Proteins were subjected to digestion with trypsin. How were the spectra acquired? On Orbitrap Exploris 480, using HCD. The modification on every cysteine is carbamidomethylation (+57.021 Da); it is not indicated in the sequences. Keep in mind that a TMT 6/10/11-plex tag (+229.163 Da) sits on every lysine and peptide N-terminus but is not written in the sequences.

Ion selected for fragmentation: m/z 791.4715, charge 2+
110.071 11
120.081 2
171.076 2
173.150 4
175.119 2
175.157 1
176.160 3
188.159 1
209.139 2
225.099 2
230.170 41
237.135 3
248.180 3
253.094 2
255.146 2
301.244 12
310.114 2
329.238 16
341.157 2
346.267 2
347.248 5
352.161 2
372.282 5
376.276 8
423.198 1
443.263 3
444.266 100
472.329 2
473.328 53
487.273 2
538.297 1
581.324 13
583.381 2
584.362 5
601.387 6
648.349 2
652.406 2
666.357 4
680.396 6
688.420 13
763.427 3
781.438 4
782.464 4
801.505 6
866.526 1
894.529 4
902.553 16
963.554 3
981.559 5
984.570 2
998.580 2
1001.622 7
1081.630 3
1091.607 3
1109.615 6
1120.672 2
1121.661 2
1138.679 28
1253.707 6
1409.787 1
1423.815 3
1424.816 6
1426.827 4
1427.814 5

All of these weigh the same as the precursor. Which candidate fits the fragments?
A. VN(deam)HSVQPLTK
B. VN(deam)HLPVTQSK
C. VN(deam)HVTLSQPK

C, sequence VN(deam)HVTLSQPK.

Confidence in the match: secure
Peak labels: {"444.266": "b2+", "473.328": "y2+", "230.170": "cleaved tag", "1138.679": "y8+", "902.553": "y6+", "329.238": "b1+", "688.420": "y4+", "581.324": "b3+", "301.244": "a1+", "110.071": "immonium H", "376.276": "y1+", "1001.622": "y7+", "1253.707": "y9+", "801.505": "y5+", "1109.615": "b8+", "680.396": "b4+", "601.387": "y3+", "584.362": "y3-NH3+", "981.559": "b7+", "782.464": "p-H2O++", "781.438": "b5+", "894.529": "b6+", "443.263": "y6-NH3++", "237.135": "int. HV", "1091.607": "b8-H2O+", "763.427": "b5-H2O+", "963.554": "b7-H2O+", "225.099": "int. N(deam)H-CO", "583.381": "y3-H2O+", "209.139": "int. HV-CO", "253.094": "int. N(deam)H", "1121.661": "y8-NH3+", "352.161": "int. N(deam)HV", "1120.672": "y8-H2O+", "866.526": "a6+"}